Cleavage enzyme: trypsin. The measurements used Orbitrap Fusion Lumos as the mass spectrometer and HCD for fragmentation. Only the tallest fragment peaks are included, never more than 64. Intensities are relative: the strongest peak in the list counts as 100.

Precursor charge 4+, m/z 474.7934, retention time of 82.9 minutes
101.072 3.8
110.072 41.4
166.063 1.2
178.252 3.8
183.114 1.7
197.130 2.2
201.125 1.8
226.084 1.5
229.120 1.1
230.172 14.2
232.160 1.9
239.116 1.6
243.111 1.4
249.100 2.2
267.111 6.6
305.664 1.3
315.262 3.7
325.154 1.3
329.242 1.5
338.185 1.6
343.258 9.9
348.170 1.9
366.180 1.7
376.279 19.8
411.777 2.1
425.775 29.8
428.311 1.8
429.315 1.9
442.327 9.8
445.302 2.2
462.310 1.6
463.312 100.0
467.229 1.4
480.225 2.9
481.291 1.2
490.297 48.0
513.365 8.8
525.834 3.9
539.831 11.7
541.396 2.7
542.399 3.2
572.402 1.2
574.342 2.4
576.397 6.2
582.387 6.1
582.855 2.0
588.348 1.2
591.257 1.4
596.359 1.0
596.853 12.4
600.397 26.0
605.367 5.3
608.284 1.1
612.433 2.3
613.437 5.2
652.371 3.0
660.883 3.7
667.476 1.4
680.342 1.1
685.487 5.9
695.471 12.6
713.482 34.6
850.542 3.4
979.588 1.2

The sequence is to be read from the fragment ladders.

The uncharged mass of the precursor at m/z 474.7934 (4+) is 1895.144 Da.

y-ion series, C-terminus onward, starting at 19.018 (water plus a proton):
y1 376.279: +357.261 = K(+229.16)
y2 463.312: +87.033 = S
y3 576.397: +113.085 = L/I
Remaining mass between the last y ion and MH+: 1319.75 = a gap of unknown composition

The b series is read from the N-terminus and starts from a proton (1.007):
b1 343.258: +342.251 = L/I with the terminal +229.16
b2 442.327: +99.069 = V
b3 513.365: +71.038 = A
b4 600.397: +87.032 = S
b5 713.482: +113.085 = L/I
b6 850.542: +137.060 = H
b7 979.588: +129.046 = E

Between the cleavages of b 979.588 and y 576.397, by the precursor mass: 341.17 = a gap of unknown composition

That gives (+229.16)-LVASLHE[gap 341.17]LSK(+229.16); these steps do not settle the rest. Each L may be isoleucine.

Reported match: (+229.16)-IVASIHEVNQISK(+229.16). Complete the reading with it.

341.17 = VNQ (calculated 341.170)
Whole peptide: calculated 1895.125 Da, measured 1895.144.

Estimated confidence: very strong, 99%
Ions assigned: 376.279: y1, 463.312: y2, 232.160: y2^2+, 576.397: y3, 343.258: b1, 442.327: b2, 513.365: b3, 600.397: b4, 713.482: b5, 850.542: b6, 425.775: b6^2+, 979.588: b7, 490.297: b7^2+, 539.831: b8^2+, 596.853: b9^2+, 660.883: b10^2+, 445.302: y2-H2O, 582.387: b4-H2O, 695.471: b5-H2O, 481.291: b7-H2O^2+, 652.371: b10-NH3^2+, 315.262: a1, 572.402: a4, 685.487: a5, 183.114: SI-H2O internal, 201.125: SI internal, 229.120: EV internal, 239.116: HE-CO internal, 243.111: NQ internal, 249.100: HE-H2O internal, 267.111: HE internal, 338.185: SIH internal, 348.170: HEV-H2O internal, 366.180: HEV internal, 467.229: SIHE internal, 480.225: HEVN internal, 101.072: immonium Q, 110.072: immonium H, 230.172: tag ion